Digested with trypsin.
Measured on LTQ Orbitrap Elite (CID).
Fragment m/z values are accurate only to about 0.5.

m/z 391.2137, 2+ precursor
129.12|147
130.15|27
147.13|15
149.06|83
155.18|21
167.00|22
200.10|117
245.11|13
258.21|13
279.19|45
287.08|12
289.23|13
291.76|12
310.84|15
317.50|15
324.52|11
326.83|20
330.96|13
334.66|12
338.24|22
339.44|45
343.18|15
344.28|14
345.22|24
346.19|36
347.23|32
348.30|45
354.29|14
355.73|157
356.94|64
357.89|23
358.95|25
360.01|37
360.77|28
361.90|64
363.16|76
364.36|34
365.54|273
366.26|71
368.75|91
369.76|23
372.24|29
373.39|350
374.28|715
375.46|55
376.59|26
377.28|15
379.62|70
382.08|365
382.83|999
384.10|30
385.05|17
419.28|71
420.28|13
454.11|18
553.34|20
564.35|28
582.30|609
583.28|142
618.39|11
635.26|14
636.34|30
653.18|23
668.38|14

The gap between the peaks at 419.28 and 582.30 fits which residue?
The difference is 163.02, which corresponds to tyrosine (Y), residue mass 163.06.

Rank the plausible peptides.
AKYGTNK
Chance of being right: 98%

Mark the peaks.
y1-H2O+ (129.12) | b2+ (200.10) | b3-NH3+ (346.19) | y6++ (355.73) | b3+ (363.16) | precursor-H2O++ (382.08) | y4+ (419.28) | y5+ (582.30) | y5+ iso1 (583.28)